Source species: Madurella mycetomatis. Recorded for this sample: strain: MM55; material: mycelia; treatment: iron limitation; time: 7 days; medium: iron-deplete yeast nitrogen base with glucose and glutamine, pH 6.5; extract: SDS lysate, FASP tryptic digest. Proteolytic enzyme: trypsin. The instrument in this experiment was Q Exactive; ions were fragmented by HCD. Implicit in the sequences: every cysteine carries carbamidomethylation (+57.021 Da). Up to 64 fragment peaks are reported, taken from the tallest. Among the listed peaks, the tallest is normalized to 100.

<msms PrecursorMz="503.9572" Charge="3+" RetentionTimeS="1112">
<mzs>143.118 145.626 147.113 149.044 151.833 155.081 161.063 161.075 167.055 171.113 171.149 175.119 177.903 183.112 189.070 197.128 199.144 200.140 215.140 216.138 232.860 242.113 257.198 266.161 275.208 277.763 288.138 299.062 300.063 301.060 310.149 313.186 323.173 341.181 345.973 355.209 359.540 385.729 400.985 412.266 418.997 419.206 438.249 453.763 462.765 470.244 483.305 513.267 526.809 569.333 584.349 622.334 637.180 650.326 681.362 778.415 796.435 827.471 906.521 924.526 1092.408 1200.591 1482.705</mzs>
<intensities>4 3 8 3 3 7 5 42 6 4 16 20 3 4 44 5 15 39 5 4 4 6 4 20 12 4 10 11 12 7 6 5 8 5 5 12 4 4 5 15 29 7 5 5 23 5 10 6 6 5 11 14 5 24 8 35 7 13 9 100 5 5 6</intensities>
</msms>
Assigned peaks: y1 +K 147.113; y2 +K 275.208; y3 +H 412.266; y4 +A 483.305; y5 +T 584.349; y7++ +SV 385.729; y8 +G 827.471; y9 +P 924.526; y9++ 462.765; y10++ +K 526.809; b2 +GM 189.070; b3 +V 288.138; y2-H2O 257.198; y9-H2O 906.521; y9-H2O++ 453.763; a2 161.075; int. VA-CO 143.118; int. PG 155.081; int. VA 171.113; int. VV-CO 171.149; int. VV 199.144; int. AK 200.140; int. PGS 242.113; int. HK 266.161; int. TAH 310.149; int. PGSV 341.181; int. PGSVTA 513.267
Leading candidate: GMVVAKPGSVTAHKK [0.99]
Modified residues: none
Elemental formula: C66H116N20O18S
Precursor error: +0.0 ppm
Intensity explained: 60%
Backbone bonds with an ion: 11 of 14
Species: Madurella mycetomatis
Observed mass: 1508.850 Da